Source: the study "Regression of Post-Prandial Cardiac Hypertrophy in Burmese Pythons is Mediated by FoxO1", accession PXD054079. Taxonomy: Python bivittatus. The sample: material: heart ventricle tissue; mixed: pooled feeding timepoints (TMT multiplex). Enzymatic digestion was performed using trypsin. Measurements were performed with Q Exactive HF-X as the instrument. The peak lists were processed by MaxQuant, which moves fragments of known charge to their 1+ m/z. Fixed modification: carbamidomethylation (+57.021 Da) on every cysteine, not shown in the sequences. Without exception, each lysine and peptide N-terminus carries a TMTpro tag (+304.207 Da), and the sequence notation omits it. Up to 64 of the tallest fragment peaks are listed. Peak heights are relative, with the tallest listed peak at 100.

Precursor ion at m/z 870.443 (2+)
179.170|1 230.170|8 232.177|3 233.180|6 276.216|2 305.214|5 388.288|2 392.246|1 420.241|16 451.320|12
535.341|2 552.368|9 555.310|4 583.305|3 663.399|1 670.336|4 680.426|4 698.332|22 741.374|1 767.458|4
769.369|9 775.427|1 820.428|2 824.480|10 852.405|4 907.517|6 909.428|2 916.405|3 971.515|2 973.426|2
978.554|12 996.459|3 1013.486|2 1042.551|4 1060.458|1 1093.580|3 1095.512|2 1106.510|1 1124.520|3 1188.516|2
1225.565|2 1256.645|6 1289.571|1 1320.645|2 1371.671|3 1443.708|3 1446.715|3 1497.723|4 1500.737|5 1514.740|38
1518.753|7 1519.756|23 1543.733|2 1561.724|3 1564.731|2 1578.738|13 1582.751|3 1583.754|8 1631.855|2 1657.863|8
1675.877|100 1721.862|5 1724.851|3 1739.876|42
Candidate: DYDAM(+15.99)GSQTK
ID confidence: confident, 99%
Mods: oxidation on M5
Formula: C61[13C]14H120N14[15N]4O26S
Bonds covered: 9 of 9
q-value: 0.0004
Species: Python bivittatus
Observed mass: 1738.871 Da
Residues whose order the peaks leave open: none
What each peak is: 451.320 -> y1 | 552.368 -> y2 | 680.426 -> y3 | 767.458 -> y4 | 824.480 -> y5 | 971.515 -> y6 | 1042.551 -> y7 | 1320.645 -> y9 | 420.241 -> b1 | 583.305 -> b2 | 698.332 -> b3 | 769.369 -> b4 | 916.405 -> b5 | 973.426 -> b6 | 1060.458 -> b7 | 1188.516 -> b8 | 1289.571 -> b9 | 535.341 -> y2-17 | 663.399 -> y3-17 | 907.517 -> y6-64 | 978.554 -> y7-64 | 1093.580 -> y8-64 | 1256.645 -> y9-64 | 852.405 -> b5-64 | 909.428 -> b6-64 | 996.459 -> b7-64 | 1124.520 -> b8-64 | 1225.565 -> b9-64 | 392.246 -> a1 | 555.310 -> a2 | 670.336 -> a3 | 741.374 -> a4 | 1739.876 -> parent | 305.214 -> cleaved tag